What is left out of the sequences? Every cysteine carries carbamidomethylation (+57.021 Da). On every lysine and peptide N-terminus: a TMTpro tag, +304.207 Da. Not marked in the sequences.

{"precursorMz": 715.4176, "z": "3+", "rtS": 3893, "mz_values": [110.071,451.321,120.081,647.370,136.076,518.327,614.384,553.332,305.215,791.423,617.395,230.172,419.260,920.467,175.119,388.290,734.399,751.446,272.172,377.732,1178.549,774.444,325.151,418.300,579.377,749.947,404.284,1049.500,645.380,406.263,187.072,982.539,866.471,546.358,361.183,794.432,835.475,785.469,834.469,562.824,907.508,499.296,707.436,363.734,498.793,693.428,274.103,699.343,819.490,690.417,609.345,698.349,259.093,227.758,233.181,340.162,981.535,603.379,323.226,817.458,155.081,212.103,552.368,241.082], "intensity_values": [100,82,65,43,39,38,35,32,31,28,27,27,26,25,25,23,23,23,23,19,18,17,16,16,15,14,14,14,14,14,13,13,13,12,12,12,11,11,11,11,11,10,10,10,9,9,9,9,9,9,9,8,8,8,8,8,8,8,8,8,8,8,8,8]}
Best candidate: LQAHLEQLLANPHSLR (almost certain)
Mods: only the fixed ones; Molecular formula: C89[13C]7H159N27[15N]2O26; Theoretical neutral mass: 2143.2187 Da; Precursor error: +5.7 ppm; Bond coverage: 10 of 15; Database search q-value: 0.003; Protein: Ephrin type-A receptor 1 (EPHA1, P21709); Protein positions: 876-891; Order not shown by the fragments: L5-E6, A10-N11, P12-L15
Peak identities: 110.07 imm H; 175.12 y1; 305.22 whole tag; 377.73 b4++; 418.30 b1; 498.79 b6++; 499.30 b6++ isotope; 546.36 b2; 562.82 b7++; 609.35 y5; 617.40 b3; 791.42 y14-NH3++; 794.43 y7; 907.51 y8

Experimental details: The material is from Homo sapiens. Sample details: material: cells. Digestion of the proteins employed trypsin. Acquired with HCD fragmentation.